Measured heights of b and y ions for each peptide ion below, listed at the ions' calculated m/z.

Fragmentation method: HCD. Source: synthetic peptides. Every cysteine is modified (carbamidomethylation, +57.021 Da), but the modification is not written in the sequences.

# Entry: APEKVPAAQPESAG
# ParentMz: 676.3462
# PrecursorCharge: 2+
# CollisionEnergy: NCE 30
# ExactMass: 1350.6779
147.076		40 (y2);
169.097		90 (b2);
234.108		110 (y3);
298.140		60 (b3);
363.151		30 (y4);
426.235		90 (b4);
446.748		160 (b9(2+));
460.204		899 (y5);
495.274		50 (b10(2+));
525.303		370 (b5);
559.796		100 (b11(2+));
588.262		30 (y6);
603.312		50 (b12(2+));
622.356		40 (b6);
638.830		40 (b13(2+));
640.828		30 (y13(2+));
693.393		70 (b7);
764.430		150 (b8);
827.389		130 (y9);
892.489		999 (b9);
1118.584		50 (b11);
1183.595		20 (y12)

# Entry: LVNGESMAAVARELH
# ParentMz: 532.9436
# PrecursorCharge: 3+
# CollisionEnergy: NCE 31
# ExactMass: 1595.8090
156.077		969 (y1);
213.160		440 (b2);
269.161		140 (y2);
327.203		50 (b3);
362.709		30 (y6(2+));
398.227		40 (y7(2+));
433.746		100 (y8(2+));
499.266		100 (y9(2+));
542.782		270 (y10(2+));
554.305		80 (y4);
607.303		100 (y11(2+));
625.342		260 (y5);
635.814		360 (y12(2+));
692.836		999 (y13(2+));
724.410		190 (y6);
742.370		170 (y14(2+));
795.447		300 (y7);
866.484		350 (y8);
997.525		100 (y9);
1084.557		170 (y10);
1213.599		30 (y11)

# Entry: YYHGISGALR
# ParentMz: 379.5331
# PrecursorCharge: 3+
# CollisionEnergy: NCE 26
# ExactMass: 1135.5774
175.119		220 (y1);
180.124		50 (y3(2+));
208.634		20 (y4(2+));
232.600		40 (b3(2+));
252.150		120 (y5(2+));
261.111		20 (b4(2+));
288.203		410 (y2);
359.240		350 (y3);
361.169		30 (b6(2+));
389.680		20 (b7(2+));
405.733		310 (y8(2+));
416.262		999 (y4);
464.193		120 (b3);
487.264		240 (y9(2+));
503.294		959 (y5);
521.214		260 (b4);
616.378		50 (y6);
634.298		90 (b5);
673.399		390 (y7);
778.352		30 (b7)

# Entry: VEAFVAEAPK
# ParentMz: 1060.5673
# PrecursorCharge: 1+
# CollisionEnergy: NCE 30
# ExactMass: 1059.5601
147.113		100 (y1);
229.118		270 (b2);
244.166		639 (y2);
300.155		809 (b3);
315.203		559 (y3);
444.245		330 (y4);
447.224		999 (b4);
515.282		490 (y5);
546.292		380 (b5);
614.351		180 (y6);
617.329		370 (b6);
746.372		320 (b7);
761.419		60 (y7);
817.409		240 (b8);
832.456		170 (y8)

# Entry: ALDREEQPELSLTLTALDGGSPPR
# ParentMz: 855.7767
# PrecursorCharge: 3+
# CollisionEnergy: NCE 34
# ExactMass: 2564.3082
175.119		140 (y1);
185.128		30 (b2);
272.172		60 (y2);
300.155		20 (b3);
369.224		649 (y3);
421.704		60 (b7(2+));
456.257		140 (y4);
470.230		50 (b8(2+));
513.278		120 (y5);
534.751		190 (b9(2+));
570.299		829 (y6);
585.299		30 (b5);
591.293		160 (b10(2+));
634.810		160 (b11(2+));
685.326		579 (y7);
691.352		20 (b12(2+));
714.342		210 (b6);
741.875		110 (b13(2+));
798.410		539 (y8);
842.400		999 (b7);
848.941		20 (b15(2+));
869.448		430 (y9);
939.453		20 (b8);
970.495		589 (y10);
1068.496		360 (b9);
1083.579		230 (y11);
1181.580		260 (b10);
1184.627		260 (y12);
1268.612		160 (b11);
1297.711		40 (y13);
1381.696		110 (b12);
1384.743		60 (y14);
1482.743		40 (b13);
1595.828		30 (b14)

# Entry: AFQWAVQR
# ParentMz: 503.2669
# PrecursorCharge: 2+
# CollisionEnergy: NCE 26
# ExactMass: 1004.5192
175.119		150 (y1);
219.113		230 (b2);
303.178		180 (y2);
330.185		30 (y5(2+));
347.171		240 (b3);
394.214		210 (y6(2+));
402.246		180 (y3);
467.748		80 (y7(2+));
473.283		430 (y4);
533.251		60 (b4);
604.288		50 (b5);
659.362		999 (y5);
703.356		30 (b6);
787.421		509 (y6)

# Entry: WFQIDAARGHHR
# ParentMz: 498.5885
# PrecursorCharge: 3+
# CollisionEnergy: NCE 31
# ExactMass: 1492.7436
175.119		180 (y1);
312.178		20 (y2);
334.155		60 (b2);
367.202		20 (y6(2+));
402.720		330 (y7(2+));
449.237		10 (y3);
460.234		180 (y8(2+));
462.214		10 (b3);
506.258		40 (y4);
516.776		360 (y9(2+));
580.805		999 (y10(2+));
654.339		959 (y11(2+))

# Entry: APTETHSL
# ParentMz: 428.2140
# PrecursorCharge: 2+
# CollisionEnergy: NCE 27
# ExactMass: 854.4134
132.102		10 (y1);
169.097		130 (b2);
219.134		60 (y2);
270.145		20 (b3);
319.151		20 (b6(2+));
344.169		30 (y6(2+));
356.193		40 (y3);
362.667		30 (b7(2+));
392.695		999 (y7(2+));
399.187		10 (b4);
457.241		70 (y4);
586.283		90 (y5);
637.294		30 (b6);
687.331		390 (y6);
784.384		90 (y7)

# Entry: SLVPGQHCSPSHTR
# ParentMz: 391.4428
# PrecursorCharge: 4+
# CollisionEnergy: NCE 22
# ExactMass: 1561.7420
201.123		170 (b2);
207.116		10 (y3(2+));
276.167		10 (y2);
299.159		50 (y5(2+));
300.192		20 (b3);
342.675		10 (y6(2+));
389.509		30 (y10(3+));
413.226		20 (y3);
421.860		999 (y11(3+));
422.690		10 (y7(2+));
454.883		270 (y12(3+));
491.220		30 (y8(2+));
500.258		20 (y4);
583.760		90 (y10(2+));
597.310		80 (y5);
632.286		130 (y11(2+));
684.342		20 (y6)